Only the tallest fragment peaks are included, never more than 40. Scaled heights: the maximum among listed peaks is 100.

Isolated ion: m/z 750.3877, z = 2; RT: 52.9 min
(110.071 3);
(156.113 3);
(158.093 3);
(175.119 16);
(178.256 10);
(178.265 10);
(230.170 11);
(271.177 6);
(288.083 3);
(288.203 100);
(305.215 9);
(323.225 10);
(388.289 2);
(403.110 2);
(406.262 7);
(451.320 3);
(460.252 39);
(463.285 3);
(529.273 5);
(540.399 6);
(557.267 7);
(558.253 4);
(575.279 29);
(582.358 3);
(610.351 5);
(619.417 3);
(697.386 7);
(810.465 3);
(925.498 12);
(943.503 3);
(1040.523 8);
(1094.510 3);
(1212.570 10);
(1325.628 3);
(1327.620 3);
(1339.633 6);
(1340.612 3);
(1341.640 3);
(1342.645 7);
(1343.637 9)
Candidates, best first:
1) (+304.21)-TGFSLDN(+0.98)GDLR	very strong, 99%
PTMs: a TMTpro tag on the N-terminus and deamidation on N7
Calculated monoisotopic mass: 1498.7588 Da
Share of listed intensity explained: 73%
Cleavages seen: 9 of 10
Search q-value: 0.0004
Source protein: NSFL1 cofactor p47 (Nsfl1c, Q9CZ44)
Location: 189-199
Species: Mus musculus
Ions assigned: y1 = 175.119 | y2 = 288.203 | y4 = 460.252 | y5 = 575.279 | y10 = 1094.510 | b1 = 406.262 | b2 = 463.285 | b3 = 610.351 | b4 = 697.386 | b5 = 810.465 | b6 = 925.498 | b7 = 1040.523 | b9 = 1212.570 | y1-NH3 = 158.093 | y2-NH3 = 271.177 | y5-H2O = 557.267 | y5-NH3 = 558.253 | a3 = 582.358 | internal DN(+0.98)G = 288.083 | internal DN(+0.98)GD = 403.110 | tag ion = 305.215

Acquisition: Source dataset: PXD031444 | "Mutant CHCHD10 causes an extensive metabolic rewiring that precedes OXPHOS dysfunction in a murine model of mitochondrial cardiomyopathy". The sample was prepared from Mus musculus. Digest: trypsin. Setup: Orbitrap Fusion Lumos, HCD.